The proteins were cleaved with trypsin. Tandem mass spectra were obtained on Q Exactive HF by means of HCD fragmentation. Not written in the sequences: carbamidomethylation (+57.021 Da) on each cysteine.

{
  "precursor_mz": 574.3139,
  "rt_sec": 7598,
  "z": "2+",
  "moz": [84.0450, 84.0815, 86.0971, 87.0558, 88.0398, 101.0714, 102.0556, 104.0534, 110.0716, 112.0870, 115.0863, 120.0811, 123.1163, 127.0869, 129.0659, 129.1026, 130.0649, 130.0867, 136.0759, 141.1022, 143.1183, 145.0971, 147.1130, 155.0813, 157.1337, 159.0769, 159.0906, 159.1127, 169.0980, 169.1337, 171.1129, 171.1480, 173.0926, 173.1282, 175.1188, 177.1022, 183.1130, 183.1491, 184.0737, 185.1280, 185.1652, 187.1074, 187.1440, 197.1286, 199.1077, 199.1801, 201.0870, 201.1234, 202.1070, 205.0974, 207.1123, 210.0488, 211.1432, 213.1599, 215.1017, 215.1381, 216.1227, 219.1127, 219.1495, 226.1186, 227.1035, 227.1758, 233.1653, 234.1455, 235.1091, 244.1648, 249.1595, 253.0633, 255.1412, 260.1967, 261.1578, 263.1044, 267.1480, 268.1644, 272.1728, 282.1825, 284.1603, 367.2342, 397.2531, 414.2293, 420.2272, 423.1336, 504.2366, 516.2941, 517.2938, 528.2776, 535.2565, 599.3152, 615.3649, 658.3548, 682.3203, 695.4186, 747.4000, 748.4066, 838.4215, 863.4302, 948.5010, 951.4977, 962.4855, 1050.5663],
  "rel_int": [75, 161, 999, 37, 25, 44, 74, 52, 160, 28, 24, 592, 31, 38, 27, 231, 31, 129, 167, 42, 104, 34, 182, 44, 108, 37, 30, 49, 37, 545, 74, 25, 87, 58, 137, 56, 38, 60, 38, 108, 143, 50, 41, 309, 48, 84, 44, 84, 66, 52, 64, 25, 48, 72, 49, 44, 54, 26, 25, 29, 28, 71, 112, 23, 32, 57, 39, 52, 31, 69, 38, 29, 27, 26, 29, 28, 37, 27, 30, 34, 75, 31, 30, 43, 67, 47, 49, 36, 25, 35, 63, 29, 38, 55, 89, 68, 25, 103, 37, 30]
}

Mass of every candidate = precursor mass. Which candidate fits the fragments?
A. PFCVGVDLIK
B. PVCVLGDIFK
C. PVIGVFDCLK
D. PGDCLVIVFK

Which one? C, PVIGVFDCLK.

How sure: confident
Ion assignments: immonium L/I (86.0971), immonium F (120.0811), a(2) (169.1337), b(2) (197.1286), y(1)-H2O (129.1026), y(1) (147.1130), immonium K-NH3 (84.0815), int. VI-CO (185.1652), y(1)-NH3 (130.0867), int. IG-CO (143.1183), y(8) (951.4977), y(7) (838.4215), y(3) (420.2272), int. IG (171.1129), int. VI (213.1599), y(2) (260.1967), y(5) (682.3203), y(4) (535.2565), int. FD-CO (235.1091), int. FDC (423.1336), y(9) (1050.5663), int. FD (263.1044), b(4) (367.2342), immonium D (88.0398)